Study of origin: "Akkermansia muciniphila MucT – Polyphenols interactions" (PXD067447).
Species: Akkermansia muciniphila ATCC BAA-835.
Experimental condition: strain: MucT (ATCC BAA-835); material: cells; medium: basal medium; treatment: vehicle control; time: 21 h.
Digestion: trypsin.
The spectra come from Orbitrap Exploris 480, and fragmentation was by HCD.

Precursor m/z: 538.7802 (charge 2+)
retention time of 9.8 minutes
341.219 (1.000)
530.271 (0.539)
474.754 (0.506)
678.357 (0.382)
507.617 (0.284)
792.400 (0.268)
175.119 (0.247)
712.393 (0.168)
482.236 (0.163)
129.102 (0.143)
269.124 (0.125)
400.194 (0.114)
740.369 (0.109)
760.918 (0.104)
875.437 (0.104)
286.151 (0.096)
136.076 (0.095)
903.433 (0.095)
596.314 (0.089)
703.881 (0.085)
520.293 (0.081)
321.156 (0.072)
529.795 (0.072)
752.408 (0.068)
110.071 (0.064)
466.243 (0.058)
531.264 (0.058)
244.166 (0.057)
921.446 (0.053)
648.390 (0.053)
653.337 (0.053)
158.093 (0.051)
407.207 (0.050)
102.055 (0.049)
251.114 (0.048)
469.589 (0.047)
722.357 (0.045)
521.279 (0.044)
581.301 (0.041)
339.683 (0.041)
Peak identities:
ion	m/z
parent-NH3^2	530.27
y1	175.12
y4	520.29
y5	648.39
b6-NH3	653.34
y1-NH3	158.09
y3	407.21
immonium E	102.06
Hits:
* GNEQKLTMR (99%)
Theoretical neutral mass: 1075.5444 Da
Share of listed intensity explained: 19%
Backbone bonds with an ion: 4 of 8
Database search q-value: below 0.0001
Observed mass: 1075.546 Da
Order taken from the database: G1-Q4, T7-M8
Probably mixed in: ERNPVGSYR [z=2] - b2 286.15, b3 400.19, y4 482.24, y5 581.30, b5 596.31, y6 678.36, b7 740.37, y7 792.40, b8 903.43